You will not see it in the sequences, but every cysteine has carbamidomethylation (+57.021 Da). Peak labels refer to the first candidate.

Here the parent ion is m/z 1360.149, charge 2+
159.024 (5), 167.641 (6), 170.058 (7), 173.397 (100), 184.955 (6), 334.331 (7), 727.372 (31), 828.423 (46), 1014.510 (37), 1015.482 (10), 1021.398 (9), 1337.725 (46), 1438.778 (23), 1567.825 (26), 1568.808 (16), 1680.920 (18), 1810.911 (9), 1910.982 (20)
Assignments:
m/z 727.372: y7+
m/z 828.423: y8+
m/z 1014.510: y9+
m/z 1337.725: y12+
m/z 1438.778: y13+
m/z 1567.825: y14+
m/z 1680.920: y15+
m/z 1910.982: y17+
m/z 1021.398: b9-H2O+
Possible sequences:
  SMEEQGFTEIETPLLWTPTPEGAR (confidence 0.90)
Modified residues: none
Elemental formula: C120H183N29O41S
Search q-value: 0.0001
Protein match: Aspartate--tRNA(Asp/Asn) ligase (aspS, A0A0D8FR63)
Position in protein: 161-184
Precursor neutral mass: 2718.283 Da
Order not fixed by the main ion series: S1-F7, T8-E9, P13-L15, P18-R24

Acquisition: The sample material stems from Ferrimicrobium acidiphilum DSM 19497. Proteins were digested with trypsin. Setup: Orbitrap Fusion, HCD.